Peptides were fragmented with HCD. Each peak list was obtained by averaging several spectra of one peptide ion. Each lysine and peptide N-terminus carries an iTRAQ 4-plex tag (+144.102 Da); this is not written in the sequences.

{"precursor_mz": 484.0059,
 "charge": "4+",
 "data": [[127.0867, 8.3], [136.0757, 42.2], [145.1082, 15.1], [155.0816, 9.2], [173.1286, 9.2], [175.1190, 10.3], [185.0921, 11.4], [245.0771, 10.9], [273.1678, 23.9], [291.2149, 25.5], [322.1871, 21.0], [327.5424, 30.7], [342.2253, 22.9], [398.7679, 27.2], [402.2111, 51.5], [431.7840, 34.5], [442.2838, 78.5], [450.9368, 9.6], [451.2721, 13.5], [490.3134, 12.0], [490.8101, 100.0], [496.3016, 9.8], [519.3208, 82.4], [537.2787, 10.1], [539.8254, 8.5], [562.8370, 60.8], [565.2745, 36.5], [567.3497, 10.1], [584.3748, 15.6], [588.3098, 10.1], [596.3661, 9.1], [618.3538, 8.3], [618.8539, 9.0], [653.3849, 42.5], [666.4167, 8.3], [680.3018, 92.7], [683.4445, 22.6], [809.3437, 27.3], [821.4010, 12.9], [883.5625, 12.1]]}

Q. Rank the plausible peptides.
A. QEYDESGPSIVHRK - 99%

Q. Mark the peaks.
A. 127.0867 internal GP-CO | 136.0757 Imm-Y | 145.1082 whole tag | 155.0816 internal GP | 185.0921 internal PS | 245.0771 internal DE | 273.1678 b1 | 291.2149 y1 | 327.5424 y7^3+ | 342.2253 y4^2+ | 398.7679 y5^2+ | 402.2111 b2 | 442.2838 y6^2+ | 490.8101 y7^2+ | 519.3208 y8^2+ | 537.2787 a3 | 562.8370 y9^2+ | 565.2745 b3 | 567.3497 y3-NH3 | 584.3748 y3 | 618.3538 y10-H2O^2+ | 618.8539 y10-H2O^2+ M+1 | 666.4167 y4-NH3 | 680.3018 b4 | 683.4445 y4 | 809.3437 b5 | 883.5625 y6

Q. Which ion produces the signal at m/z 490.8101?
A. That peak, m/z 490.8101, is y7^2+: the last 7 residues (PSIVHRK), charge 2+.

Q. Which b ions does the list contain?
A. b1, b2, b3, b4 and b5.

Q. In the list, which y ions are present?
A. y1, y3, y4, y5, y6, y7, y8 and y9.